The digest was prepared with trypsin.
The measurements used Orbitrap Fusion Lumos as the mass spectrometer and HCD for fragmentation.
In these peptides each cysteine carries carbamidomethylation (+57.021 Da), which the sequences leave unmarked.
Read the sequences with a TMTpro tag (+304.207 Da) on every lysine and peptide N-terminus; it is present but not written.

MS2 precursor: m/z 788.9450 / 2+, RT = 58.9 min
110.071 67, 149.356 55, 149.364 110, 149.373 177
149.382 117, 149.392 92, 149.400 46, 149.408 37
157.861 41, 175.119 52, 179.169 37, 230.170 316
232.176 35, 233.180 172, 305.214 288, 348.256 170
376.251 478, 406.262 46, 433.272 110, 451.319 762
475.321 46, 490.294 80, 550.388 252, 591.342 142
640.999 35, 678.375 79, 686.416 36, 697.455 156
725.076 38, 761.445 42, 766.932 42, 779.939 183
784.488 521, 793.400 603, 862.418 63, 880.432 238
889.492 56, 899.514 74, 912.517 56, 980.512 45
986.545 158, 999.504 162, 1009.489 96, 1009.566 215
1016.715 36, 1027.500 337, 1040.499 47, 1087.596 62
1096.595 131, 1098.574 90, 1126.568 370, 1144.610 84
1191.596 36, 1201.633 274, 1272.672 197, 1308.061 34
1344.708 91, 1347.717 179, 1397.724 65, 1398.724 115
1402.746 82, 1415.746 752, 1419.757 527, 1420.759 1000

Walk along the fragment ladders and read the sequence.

The precursor ion at m/z 788.9450 carries charge 2+, so its neutral mass is 1575.875 Da.

y ladder (C-terminus first), start = water + proton (19.018):
y1 451.319: +432.301 = K(+304.21)
y2 550.388: +99.069 = V
y3 697.455: +147.067 = F
y4 784.488: +87.033 = S
y5 899.514: +115.026 = D
y6 986.545: +87.031 = S
y7 1087.596: +101.051 = T
y8 1144.610: +57.014 = G
y9 1201.633: +57.023 = G
How far from the last y ion to MH+? 375.25 = A with the terminal +304.21

Stepping through the b ions from the N-terminus, beginning from a proton (1.007):
b1 376.251: +375.244 = A with the terminal +304.21
b2 433.272: +57.021 = G
b3 490.294: +57.022 = G
b4 591.342: +101.048 = T
b5 678.375: +87.033 = S
b6 793.400: +115.025 = D
b7 880.432: +87.032 = S
b8 1027.500: +147.068 = F
b9 1126.568: +99.068 = V
From the final b ion to the full peptide (MH+, water subtracted): 432.30 = K(+304.21)

The peptide AGGTSDSFVK is the match, with a theoretical mass of 1575.875 Da.

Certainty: 99%
Fragment annotation: 451.319 y1 +K, 550.388 y2 +V, 697.455 y3 +F, 784.488 y4 +S, 899.514 y5 +D, 986.545 y6 +S, 1087.596 y7 +T, 1144.610 y8 +G, 1201.633 y9 +G, 376.251 b1 +A, 433.272 b2 +G, 490.294 b3 +G, 591.342 b4 +T, 678.375 b5 +S, 793.400 b6 +D, 880.432 b7 +S, 1027.500 b8 +F, 1126.568 b9 +V, 862.418 b7-H2O, 1009.489 b8-H2O, 348.256 a1, 999.504 a8, 1098.574 a9, 779.939 prec-H2O++, 305.214 whole tag